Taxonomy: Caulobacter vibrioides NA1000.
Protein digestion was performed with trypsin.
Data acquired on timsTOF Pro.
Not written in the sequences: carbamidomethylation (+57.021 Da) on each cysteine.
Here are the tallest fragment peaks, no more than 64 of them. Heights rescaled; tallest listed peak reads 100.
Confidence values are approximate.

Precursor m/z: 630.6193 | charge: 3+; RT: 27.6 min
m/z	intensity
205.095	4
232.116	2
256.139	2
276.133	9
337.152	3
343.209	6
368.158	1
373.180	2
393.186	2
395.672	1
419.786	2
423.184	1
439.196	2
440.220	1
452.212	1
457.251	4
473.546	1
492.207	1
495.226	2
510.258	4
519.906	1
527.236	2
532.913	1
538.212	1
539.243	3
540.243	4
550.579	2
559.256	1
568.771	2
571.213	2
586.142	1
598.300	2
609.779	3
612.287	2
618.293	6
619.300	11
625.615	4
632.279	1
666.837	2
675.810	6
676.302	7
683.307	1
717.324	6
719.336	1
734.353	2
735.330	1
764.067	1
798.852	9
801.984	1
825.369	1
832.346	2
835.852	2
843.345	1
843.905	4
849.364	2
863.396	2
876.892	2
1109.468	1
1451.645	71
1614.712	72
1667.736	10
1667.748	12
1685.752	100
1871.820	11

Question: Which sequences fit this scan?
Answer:
* GFAYTDTDRENYNPAR, almost certain, 99%

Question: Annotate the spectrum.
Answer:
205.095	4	b2
232.116	2	unknown
256.139	2	unknown
276.133	9	b3
337.152	3	unknown
343.209	6	y3
368.158	1	unknown
373.180	2	int TDR
393.186	2	unknown
395.672	1	unknown
419.786	2	unknown
423.184	1	unknown
439.196	2	b4
440.220	1	y4-NH3
452.212	1	unknown
457.251	4	y4
473.546	1	unknown
492.207	1	unknown
495.226	2	unknown
510.258	4	y8(2+)
519.906	1	unknown
527.236	2	unknown
532.913	1	unknown
538.212	1	unknown
539.243	3	unknown
540.243	4	b5
550.579	2	unknown
559.256	1	y9-NH3(2+)
568.771	2	unknown
571.213	2	unknown
586.142	1	unknown
598.300	2	unknown
609.779	3	y10-NH3(2+)
612.287	2	unknown
618.293	6	y10(2+)
619.300	11	unknown
625.615	4	unknown
632.279	1	unknown
666.837	2	unknown
675.810	6	y11(2+)
676.302	7	unknown
683.307	1	unknown
717.324	6	y6-NH3
719.336	1	unknown
734.353	2	y6
735.330	1	unknown
764.067	1	unknown
798.852	9	y13-H2O(2+)
801.984	1	unknown
825.369	1	unknown
832.346	2	unknown
835.852	2	unknown
843.345	1	unknown
843.905	4	unknown
849.364	2	b15-H2O(2+)
863.396	2	y7
876.892	2	unknown
1109.468	1	unknown
1451.645	71	y12
1614.712	72	y13
1667.736	10	y14-H2O
1667.748	12	unknown
1685.752	100	y14
1871.820	11	unknown

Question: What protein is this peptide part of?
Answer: Vitamin B12 receptor (CCNA_01826, A0A0H3C7I0), residues 296 to 311.

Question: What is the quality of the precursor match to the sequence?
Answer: Compared with the calculated m/z (630.6186), the error amounts to +1.1 ppm.